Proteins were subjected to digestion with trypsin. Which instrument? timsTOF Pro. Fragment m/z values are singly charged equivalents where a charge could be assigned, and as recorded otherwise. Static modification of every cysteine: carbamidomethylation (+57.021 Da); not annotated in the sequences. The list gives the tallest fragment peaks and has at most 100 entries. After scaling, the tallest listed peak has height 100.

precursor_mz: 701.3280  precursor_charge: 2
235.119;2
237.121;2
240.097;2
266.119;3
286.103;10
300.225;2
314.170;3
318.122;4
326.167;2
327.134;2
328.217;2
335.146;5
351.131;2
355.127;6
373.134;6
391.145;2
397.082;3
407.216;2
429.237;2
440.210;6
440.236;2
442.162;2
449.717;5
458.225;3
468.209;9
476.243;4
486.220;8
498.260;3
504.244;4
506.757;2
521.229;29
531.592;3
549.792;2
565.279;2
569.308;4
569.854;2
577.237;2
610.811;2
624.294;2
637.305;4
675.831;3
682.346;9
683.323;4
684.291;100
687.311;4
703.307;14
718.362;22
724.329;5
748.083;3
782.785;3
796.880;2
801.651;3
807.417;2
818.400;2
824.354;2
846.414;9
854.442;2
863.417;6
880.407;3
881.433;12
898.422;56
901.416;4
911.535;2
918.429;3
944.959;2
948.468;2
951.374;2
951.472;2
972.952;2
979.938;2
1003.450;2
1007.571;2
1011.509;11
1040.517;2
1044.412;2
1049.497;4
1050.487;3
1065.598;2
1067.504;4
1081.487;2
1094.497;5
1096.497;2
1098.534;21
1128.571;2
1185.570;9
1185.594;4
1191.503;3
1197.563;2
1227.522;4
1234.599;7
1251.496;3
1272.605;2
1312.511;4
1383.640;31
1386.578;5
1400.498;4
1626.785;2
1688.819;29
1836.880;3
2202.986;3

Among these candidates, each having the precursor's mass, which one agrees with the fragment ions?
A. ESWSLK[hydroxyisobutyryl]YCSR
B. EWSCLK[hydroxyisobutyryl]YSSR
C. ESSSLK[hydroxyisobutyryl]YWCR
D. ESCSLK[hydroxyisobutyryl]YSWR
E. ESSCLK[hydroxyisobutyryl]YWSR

Candidate C, ESSSLK[hydroxyisobutyryl]YWCR. Matched ions (b and y): 3 for A, 2 for B, 14 for C, 5 for D and 5 for E.

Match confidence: 0.90
Peak labels: 286.103 (b3-18), 318.122 (y2-17), 335.146 (y2), 373.134 (b4-18), 391.145 (b4), 449.717 (y5(2+)), 486.220 (b5-18), 521.229 (y3), 684.291 (y4), 718.362 (b6), 863.417 (b7-18), 881.433 (b7), 898.422 (y5), 1011.509 (y6), 1049.497 (b8-18), 1050.487 (b8-17), 1067.504 (b8), 1098.534 (y7), 1185.570 (y8), 1227.522 (b9), 1272.605 (y9)